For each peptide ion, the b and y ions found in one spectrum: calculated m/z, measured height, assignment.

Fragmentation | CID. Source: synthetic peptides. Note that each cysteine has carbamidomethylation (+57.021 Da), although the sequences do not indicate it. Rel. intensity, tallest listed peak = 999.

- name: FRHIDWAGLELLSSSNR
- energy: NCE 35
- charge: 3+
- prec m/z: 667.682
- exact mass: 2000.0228
    [726.393, 999] [b12^2]
    [769.909, 566] [b13^2]
    [550.258, 450] [y5]
    [613.309, 440] [b10^2]
    [463.226, 316] [y4]
    [554.320, 193] [b4]
    [813.425, 186] [b14^2]
    [776.426, 155] [y7]
    [913.963, 145] [b16^2]
    [855.426, 122] [b6]
    [856.941, 120] [b15^2]
    [548.788, 113] [b9^2]
    [376.194, 102] [y3]
    [492.246, 97] [b8^2]
    [905.469, 96] [y8]
    [663.342, 83] [y6]
    [780.904, 82] [y14^2]
    [849.434, 76] [y15^2]
    [538.291, 65] [y10^2]
    [509.780, 59] [y9^2]
    [724.362, 56] [y13^2]
    [428.217, 55] [b6^2]
    [926.463, 47] [b7]
    [1075.574, 39] [y10]
    [289.162, 34] [y2]
    [441.236, 31] [b3]
    [453.238, 25] [y8^2]
    [983.485, 22] [b8]
    [1225.611, 19] [b10]
    [1096.569, 18] [b9]
    [304.177, 16] [b2]
    [232.117, 15] [y4^2]
    [1018.553, 13] [y9]
    [335.177, 12] [b5^2]
    [1146.611, 11] [y11]
    [332.175, 11] [y6^2]
    [1338.695, 8] [b11]
    [1447.718, 4] [y13]
    [1332.691, 2] [y12]
    [221.121, 2] [b3^2]

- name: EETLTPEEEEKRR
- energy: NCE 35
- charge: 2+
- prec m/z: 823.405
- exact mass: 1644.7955
    [694.362, 999] [y11^2]
    [758.884, 775] [y12^2]
    [536.773, 282] [y8^2]
    [1072.538, 214] [y8]
    [1471.691, 185] [b12]
    [459.315, 149] [y3]
    [717.400, 140] [y5]
    [588.358, 137] [y4]
    [587.297, 118] [y9^2]
    [846.443, 114] [y6]
    [643.839, 88] [y10^2]
    [800.367, 46] [b7]
    [1173.586, 45] [y9]
    [360.140, 36] [b3]
    [423.725, 35] [y6^2]
    [574.272, 34] [b5]
    [1187.495, 30] [b10]
    [929.410, 26] [b8]
    [1058.452, 21] [b9]
    [736.349, 18] [b12^2]
    [1315.590, 13] [b11]
    [259.092, 12] [b2]
    [331.220, 11] [y2]
    [975.485, 8] [y7]
    [671.325, 8] [b6]
    [473.224, 8] [b4]
    [658.299, 7] [b11^2]
    [488.246, 6] [y7^2]
    [1286.670, 4] [y10]
    [1387.718, 1] [y11]

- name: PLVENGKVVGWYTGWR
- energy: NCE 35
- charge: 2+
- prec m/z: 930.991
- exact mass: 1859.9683
    [1024.500, 999] [y8]
    [1123.568, 739] [y9]
    [925.432, 490] [y7]
    [682.331, 407] [y5]
    [1308.685, 348] [y11]
    [1422.728, 324] [y12]
    [837.483, 320] [b8]
    [825.923, 314] [y14^2]
    [738.414, 241] [b7]
    [868.410, 225] [y6]
    [1179.652, 180] [b11]
    [1551.770, 160] [y13]
    [1251.663, 151] [y10]
    [519.267, 145] [y4]
    [882.465, 138] [y15^2]
    [439.255, 127] [b4]
    [776.389, 123] [y13^2]
    [1443.763, 88] [b13]
    [1686.864, 84] [b15]
    [711.867, 77] [y12^2]
    [1342.715, 77] [b12]
    [993.573, 64] [b10]
    [553.298, 57] [b5]
    [610.320, 56] [b6]
    [1650.839, 49] [y14]
    [418.220, 47] [y3]
    [936.551, 47] [b9]
    [722.385, 46] [b13^2]
    [310.213, 37] [b3]
    [497.290, 31] [b10^2]
    [1500.785, 27] [b14]
    [626.335, 21] [y10^2]
    [843.936, 18] [b15^2]
    [361.198, 13] [y2]
    [1763.923, 10] [y15]
    [419.245, 9] [b8^2]
    [562.288, 9] [y9^2]
    [590.330, 7] [b11^2]

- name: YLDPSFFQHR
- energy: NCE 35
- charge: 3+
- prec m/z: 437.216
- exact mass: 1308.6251
    [517.246, 999] [y8^2]
    [459.733, 468] [y7^2]
    [573.788, 193] [y9^2]
    [277.155, 112] [b2]
    [392.182, 62] [b3]
    [587.305, 19] [y4]
    [411.206, 19] [y6^2]
    [312.178, 11] [y2]
    [294.156, 10] [y4^2]
    [723.335, 9] [b6]
    [734.373, 9] [y5]
    [175.119, 8] [y1]
    [367.690, 8] [y5^2]
    [576.266, 5] [b5]
    [821.405, 4] [y6]
    [568.264, 3] [b9^2]
    [440.236, 2] [y3]
    [918.458, 1] [y7]
    [220.622, 1] [y3^2]
    [489.234, 1] [b4]
    [870.403, 1] [b7]
    [998.462, 1] [b8]

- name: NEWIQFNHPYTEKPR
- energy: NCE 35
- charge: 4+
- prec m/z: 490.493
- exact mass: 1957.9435
    [572.627, 999] [y13^3]
    [510.600, 340] [y12^3]
    [708.855, 94] [y11^2]
    [430.172, 94] [b3]
    [430.219, 94] [y10^3]
    [644.825, 74] [y10^2]
    [244.093, 65] [b2]
    [615.641, 35] [y14^3]
    [445.740, 31] [y7^2]
    [272.172, 28] [y2]
    [571.291, 28] [y9^2]
    [563.267, 18] [b13^3]
    [765.397, 16] [y12^2]
    [514.270, 15] [y8^2]
    [397.214, 15] [y6^2]
    [343.182, 13] [y8^3]
    [630.357, 12] [y5]
    [175.119, 11] [y1]
    [381.196, 11] [y9^3]
    [265.145, 10] [y6^3]
    [265.158, 10] [y4^2]
    [543.256, 9] [b4]
    [529.309, 9] [y4]
    [400.267, 6] [y3]
    [671.315, 5] [b5]
    [665.304, 5] [b10^2]
    [583.773, 5] [b9^2]
    [297.496, 4] [y7^3]
    [315.682, 4] [y5^2]
    [595.618, 3] [b14^3]
    [793.420, 3] [y6]
    [535.246, 2] [b8^2]
    [1069.485, 1] [b8]
    [818.383, 1] [b6]
    [780.349, 1] [b12^2]
    [892.923, 1] [b14^2]
    [858.436, 1] [y13^2]
    [1166.538, 1] [b9]

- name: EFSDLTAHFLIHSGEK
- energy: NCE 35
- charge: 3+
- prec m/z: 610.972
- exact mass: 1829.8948
    [620.328, 999] [y11^2]
    [777.899, 672] [y14^2]
    [778.381, 672] [b14^2]
    [592.261, 579] [b5]
    [676.870, 469] [y12^2]
    [569.804, 438] [y10^2]
    [670.352, 268] [y6]
    [734.383, 250] [y13^2]
    [557.268, 204] [y5]
    [534.285, 202] [y9^2]
    [842.902, 138] [b15^2]
    [420.209, 110] [y4]
    [465.756, 62] [y8^2]
    [581.282, 46] [b10^2]
    [279.138, 46] [y5^2]
    [335.680, 41] [y6^2]
    [479.177, 40] [b4]
    [392.222, 33] [y7^2]
    [783.436, 32] [y7]
    [277.118, 30] [b2]
    [930.504, 24] [y8]
    [333.177, 16] [y3]
    [276.155, 10] [y2]
    [364.150, 10] [b3]
    [706.354, 7] [b12^2]
    [693.309, 7] [b6]
    [1274.642, 5] [b11]
    [764.346, 4] [b7]
    [901.405, 2] [b8]

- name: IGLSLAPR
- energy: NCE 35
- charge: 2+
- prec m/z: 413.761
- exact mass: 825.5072
    [543.325, 999] [y5]
    [343.209, 798] [y3]
    [456.293, 605] [y4]
    [713.430, 320] [y7]
    [484.313, 304] [b5]
    [656.409, 301] [y6]
    [328.708, 286] [y6^2]
    [284.197, 265] [b3]
    [272.166, 229] [y5^2]
    [272.172, 229] [y2]
    [371.229, 226] [b4]
    [171.113, 158] [b2]
    [555.350, 90] [b6]
    [175.119, 15] [y1]
    [357.219, 10] [y7^2]
    [652.403, 7] [b7]
    [228.650, 3] [y4^2]

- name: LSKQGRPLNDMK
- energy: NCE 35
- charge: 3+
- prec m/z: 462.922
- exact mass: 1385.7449
    [555.307, 999] [b10^2]
    [278.153, 440] [y2]
    [637.338, 225] [y11^2]
    [593.822, 192] [y10^2]
    [529.774, 155] [y9^2]
    [620.827, 114] [b11^2]
    [393.180, 61] [y3]
    [147.113, 30] [y1]
    [457.277, 30] [b4]
    [335.703, 28] [b6^2]
    [620.307, 27] [y5]
    [514.298, 25] [b5]
    [717.360, 20] [y6]
    [201.123, 19] [b2]
    [329.218, 19] [b3]
    [670.399, 16] [b6]
    [497.793, 14] [b9^2]
    [359.184, 9] [y6^2]
    [437.234, 8] [y7^2]
    [384.230, 6] [b7^2]
    [507.223, 5] [y4]
    [465.745, 3] [y8^2]
    [930.483, 3] [y8]
    [1058.541, 2] [y9]
    [767.452, 2] [b7]
    [257.653, 2] [b5^2]
    [197.094, 2] [y3^2]
    [254.115, 2] [y4^2]
    [229.142, 2] [b4^2]
    [310.657, 1] [y5^2]
    [880.536, 1] [b8]
    [139.580, 1] [y2^2]
    [994.579, 1] [b9]
    [165.113, 1] [b3^2]
    [1109.606, 1] [b10]
    [873.461, 1] [y7]

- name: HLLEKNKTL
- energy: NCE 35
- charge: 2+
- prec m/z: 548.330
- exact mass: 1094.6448
    [432.259, 999] [b7^2]
    [845.509, 865] [y7]
    [482.782, 716] [b8^2]
    [251.150, 674] [b2]
    [732.425, 183] [y6]
    [479.800, 166] [y8^2]
    [863.510, 142] [b7]
    [493.277, 134] [b4]
    [603.382, 124] [y5]
    [423.258, 115] [y7^2]
    [958.593, 108] [y8]
    [621.372, 77] [b5]
    [475.287, 69] [y4]
    [233.150, 67] [y2]
    [364.234, 65] [b3]
    [735.415, 35] [b6]
    [361.245, 26] [y3]
    [368.211, 12] [b6^2]
    [302.195, 3] [y5^2]
    [311.190, 1] [b5^2]
    [247.142, 1] [b4^2]

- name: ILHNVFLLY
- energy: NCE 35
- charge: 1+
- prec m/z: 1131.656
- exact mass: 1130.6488
    [950.582, 999] [b8]
    [837.498, 545] [b7]
    [724.414, 229] [b6]
    [577.346, 102] [b5]
    [905.488, 96] [y7]
    [478.277, 19] [b4]
    [364.234, 8] [b3]
    [768.429, 6] [y6]
    [1018.572, 3] [y8]
    [654.386, 2] [y5]
    [555.318, 1] [y4]
    [408.249, 1] [y3]

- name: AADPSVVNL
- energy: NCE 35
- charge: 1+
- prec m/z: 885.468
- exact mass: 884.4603
    [640.330, 999] [b7]
    [628.366, 503] [y6]
    [541.262, 426] [b6]
    [754.373, 366] [b8]
    [743.393, 147] [y7]
    [355.161, 46] [b4]
    [444.282, 14] [y4]
    [442.193, 13] [b5]
    [345.213, 9] [y3]
    [531.314, 5] [y5]
    [258.108, 3] [b3]
    [814.430, 1] [y8]

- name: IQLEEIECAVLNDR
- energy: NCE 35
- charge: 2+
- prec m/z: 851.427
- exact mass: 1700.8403
    [517.273, 999] [y4]
    [976.452, 673] [y8]
    [1185.582, 613] [b10]
    [404.189, 363] [y3]
    [616.341, 341] [y5]
    [1460.705, 322] [y12]
    [1089.536, 301] [y9]
    [1218.578, 264] [y10]
    [1298.666, 263] [b11]
    [1086.514, 229] [b9]
    [687.378, 220] [y6]
    [726.403, 183] [b6]
    [1347.621, 175] [y11]
    [613.319, 135] [b5]
    [730.856, 106] [y12^2]
    [1015.477, 96] [b8]
    [290.146, 85] [y2]
    [1412.709, 84] [b12]
    [484.277, 78] [b4]
    [355.234, 65] [b3]
    [794.885, 37] [y13^2]
    [242.150, 32] [b2]
    [1527.736, 28] [b13]
    [855.446, 8] [b7]
    [847.409, 7] [y7]
    [609.793, 7] [y10^2]
    [488.729, 2] [y8^2]
    [424.208, 1] [y7^2]
    [674.314, 1] [y11^2]
    [545.271, 1] [y9^2]